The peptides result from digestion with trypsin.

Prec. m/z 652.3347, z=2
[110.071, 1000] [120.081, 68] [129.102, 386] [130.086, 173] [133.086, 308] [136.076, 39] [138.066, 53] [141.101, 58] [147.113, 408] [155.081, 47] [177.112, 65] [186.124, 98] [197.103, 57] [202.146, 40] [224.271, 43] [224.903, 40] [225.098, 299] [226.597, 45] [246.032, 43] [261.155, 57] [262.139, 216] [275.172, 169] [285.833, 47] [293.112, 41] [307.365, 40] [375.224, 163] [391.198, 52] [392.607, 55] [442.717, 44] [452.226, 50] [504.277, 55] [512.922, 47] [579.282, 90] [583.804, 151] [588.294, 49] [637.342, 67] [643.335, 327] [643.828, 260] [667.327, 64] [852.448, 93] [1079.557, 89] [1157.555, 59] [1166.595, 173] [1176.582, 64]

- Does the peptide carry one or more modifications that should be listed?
  Yes, it bears carbamidomethylation on K5.

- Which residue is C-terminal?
  That is lysine (K).

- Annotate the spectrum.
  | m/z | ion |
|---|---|
| 110.071 | imm(H) |
| 147.113 | y1 |
| 129.102 | y1-H2O |
| 643.335 | parent-H2O²⁺ |
| 225.098 | b2 |
| 643.828 | parent-NH3²⁺ |
| 262.139 | y2 |
| 1166.595 | y9 |
| 130.086 | y1-NH3 |
| 375.224 | y3 |
| 583.804 | y9²⁺ |
| 852.448 | y6 |
| 579.282 | b9²⁺ |
| 1079.557 | y8 |
| 637.342 | b5 |
| 667.327 | y5 |
| 1157.555 | b9 |
| 197.103 | a2 |
| 452.226 | b4 |
| 293.112 | int(YE) |
| 136.076 | imm(Y) |

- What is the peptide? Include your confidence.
  HSNIK[+57.0215]YELDK - 90%

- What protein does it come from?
  Inorganic pyrophosphatase (ppa, P56153, Helicobacter pylori), residues 24 to 33.

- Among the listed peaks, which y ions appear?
  y1, y2, y3, y5, y6, y8 and y9.

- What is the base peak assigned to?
  Assignment for m/z 110.071: imm(H), i.e. the immonium ion of histidine.